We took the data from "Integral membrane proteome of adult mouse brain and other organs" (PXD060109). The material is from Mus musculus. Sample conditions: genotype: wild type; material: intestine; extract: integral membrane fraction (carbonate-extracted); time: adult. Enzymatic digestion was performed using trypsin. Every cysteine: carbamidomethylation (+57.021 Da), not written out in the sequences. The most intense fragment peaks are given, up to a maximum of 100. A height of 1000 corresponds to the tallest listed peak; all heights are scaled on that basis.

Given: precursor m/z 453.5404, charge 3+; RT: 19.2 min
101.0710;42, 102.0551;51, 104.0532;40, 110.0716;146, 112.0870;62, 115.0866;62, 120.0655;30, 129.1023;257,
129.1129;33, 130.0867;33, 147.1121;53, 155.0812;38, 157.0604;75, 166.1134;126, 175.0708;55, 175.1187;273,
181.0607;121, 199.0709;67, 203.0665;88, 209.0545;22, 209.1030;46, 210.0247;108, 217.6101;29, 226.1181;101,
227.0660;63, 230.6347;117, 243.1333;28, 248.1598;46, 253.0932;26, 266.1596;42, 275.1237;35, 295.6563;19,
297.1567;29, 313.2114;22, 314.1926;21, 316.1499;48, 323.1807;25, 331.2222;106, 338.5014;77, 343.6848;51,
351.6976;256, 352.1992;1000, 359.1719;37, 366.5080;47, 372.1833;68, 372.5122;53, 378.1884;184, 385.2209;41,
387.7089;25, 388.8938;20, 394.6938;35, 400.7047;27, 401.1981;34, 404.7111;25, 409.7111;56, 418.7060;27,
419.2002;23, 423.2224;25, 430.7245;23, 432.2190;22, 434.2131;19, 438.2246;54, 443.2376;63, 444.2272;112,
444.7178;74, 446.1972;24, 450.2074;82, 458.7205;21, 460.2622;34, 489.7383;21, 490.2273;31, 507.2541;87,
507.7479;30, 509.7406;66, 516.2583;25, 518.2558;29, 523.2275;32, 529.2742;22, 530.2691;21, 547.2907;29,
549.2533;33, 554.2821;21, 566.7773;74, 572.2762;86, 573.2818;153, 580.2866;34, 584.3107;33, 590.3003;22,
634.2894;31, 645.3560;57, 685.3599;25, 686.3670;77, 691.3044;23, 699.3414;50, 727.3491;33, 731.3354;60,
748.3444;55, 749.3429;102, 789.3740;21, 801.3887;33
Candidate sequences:
1) (-17.03)-QDPQAHDAQHKT (probable)
Mods: cyclisation to pyroglutamate on the N-terminus; Calculated mass: 1357.6011 Da; Mass error: -1.3 ppm; Explained intensity: 15%; Bonds covered: 8 of 11; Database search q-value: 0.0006; Source protein: LysM and putative peptidoglycan-binding domain-containing protein 3 (Lysmd3, Q99LE3); Residues: 294-305; Measured neutral mass: 1357.599 Da
What each peak is: 101.0710 = Q immonium, 102.0551 = y1-H2O, 110.0716 = H immonium, 120.0655 = y1, 199.0709 = a2, 209.0545 = b2-H2O, 227.0660 = b2, 248.1598 = y2, 378.1884 = y10^3, 385.2209 = y3, 418.7060 = y7^2, 509.7406 = y9-NH3^2, 518.2558 = y9^2, 566.7773 = y10^2, 584.3107 = y5, 699.3414 = y6